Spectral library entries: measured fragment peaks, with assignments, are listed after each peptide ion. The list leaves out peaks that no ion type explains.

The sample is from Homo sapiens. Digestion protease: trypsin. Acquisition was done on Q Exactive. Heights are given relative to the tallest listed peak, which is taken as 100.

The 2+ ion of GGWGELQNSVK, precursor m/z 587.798
101.071	10	imm Q
102.054	7	imm E
159.092	100	imm W
333.213	6	y3+
358.149	6	b4+
447.257	9	y4+
522.260	5	y9-NH3++
575.315	11	y5+
688.400	19	y6+
817.440	11	y7+
874.464	50	y8+
ID confidence: high

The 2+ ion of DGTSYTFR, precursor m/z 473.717
120.081	19	imm F
136.076	38	imm Y
145.061	17	a2+
175.118	39	y1+
256.093	14	b3-H2O+
274.103	10	b3+
305.161	11	y2-NH3+
322.188	16	y2+
407.201	24	y7-H2O++
423.232	70	y3+
586.298	80	y4+
655.319	8	y5-H2O+
673.330	100	y5+
774.375	19	y6+
ID confidence: high

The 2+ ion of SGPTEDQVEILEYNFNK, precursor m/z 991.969
101.072	23	imm Q
120.081	62	imm F
129.101	36	y1-H2O+
136.076	42	imm Y
147.113	15	y1+
215.139	15	internal EI-CO
243.134	17	internal EI
261.154	36	y2+
310.141	18	internal PTE-H2O
325.149	36	b4-H2O+
328.151	14	internal PTE
343.163	14	b4+
408.225	26	y3+
443.180	26	internal PTED
454.191	33	b5-H2O+
472.205	31	b5+
522.266	44	y4+
569.217	14	b6-H2O+
587.233	19	b6+
685.333	71	y5+
796.352	19	b8-H2O+
814.371	77	b8+
910.427	13	y7-NH3+
919.929	17	y15++
925.403	15	b9-H2O+
927.465	81	y7+
943.396	15	b9+
1040.530	49	y8+
1169.577	100	b11+
1268.637	43	y10+
1379.670	14	y11-NH3+
1511.735	81	y12+
ID confidence: high